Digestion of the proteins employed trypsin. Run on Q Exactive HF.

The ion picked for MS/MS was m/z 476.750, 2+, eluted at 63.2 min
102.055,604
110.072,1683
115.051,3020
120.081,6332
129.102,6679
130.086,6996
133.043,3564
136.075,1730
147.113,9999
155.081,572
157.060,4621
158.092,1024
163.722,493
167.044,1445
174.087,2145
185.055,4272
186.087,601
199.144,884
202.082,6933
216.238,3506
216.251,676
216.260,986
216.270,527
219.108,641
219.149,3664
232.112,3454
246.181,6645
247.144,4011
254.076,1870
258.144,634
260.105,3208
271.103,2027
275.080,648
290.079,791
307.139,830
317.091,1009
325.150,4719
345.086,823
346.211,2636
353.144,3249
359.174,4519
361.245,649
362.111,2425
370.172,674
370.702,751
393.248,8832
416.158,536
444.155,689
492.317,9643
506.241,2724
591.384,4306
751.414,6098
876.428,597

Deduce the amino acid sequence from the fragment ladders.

With m/z 476.750 and charge 2+, the precursor has a neutral mass of 951.485 Da.

We read the y series from the C-terminus, starting from water plus a proton (19.018):
y1 147.113: +128.095 = K
y2 246.181: +99.068 = V
y3 393.248: +147.067 = F
y4 492.317: +99.069 = V
y5 591.384: +99.067 = V
y6 751.414: +160.030 = C(+57.02)
Difference between MH+ and the last y ion: 201.08 = a gap, perhaps N + S

b series, read from the N-terminus, starting from a proton (1.007):
b2 202.082: +201.075 = a gap, perhaps N + S
b3 362.111: +160.029 = C(+57.02)

Reading, N- to C-terminus: (201.075 Da)C[Carbamidomethyl]VVFVK (unresolved stretches are given as masses).

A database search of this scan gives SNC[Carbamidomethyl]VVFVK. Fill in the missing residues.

SN accounts for the 201.075 gap (calc. 201.075).
Its calculated mass is 951.485 Da, and the precursor gives 951.485.

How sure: 99%
Assignments: 120.081 Imm-F; 129.102 y1-H2O; 130.086 y1-NH3; 133.043 Imm-C(cam); 147.113 y1; 174.087 a2; 185.055 b2-NH3; 199.144 int(VV); 202.082 b2; 219.149 int(VF-CO); 232.112 int(C[Carbamidomethyl]V-CO); 246.181 y2; 247.144 int(VF); 260.105 int(C[Carbamidomethyl]V); 275.080 int(NC[Carbamidomethyl]); 345.086 b3-NH3; 346.211 int(VVF); 359.174 int(C[Carbamidomethyl]VV); 362.111 b3; 393.248 y3; 444.155 b4-NH3; 492.317 y4; 506.241 int(C[Carbamidomethyl]VVF); 591.384 y5; 751.414 y6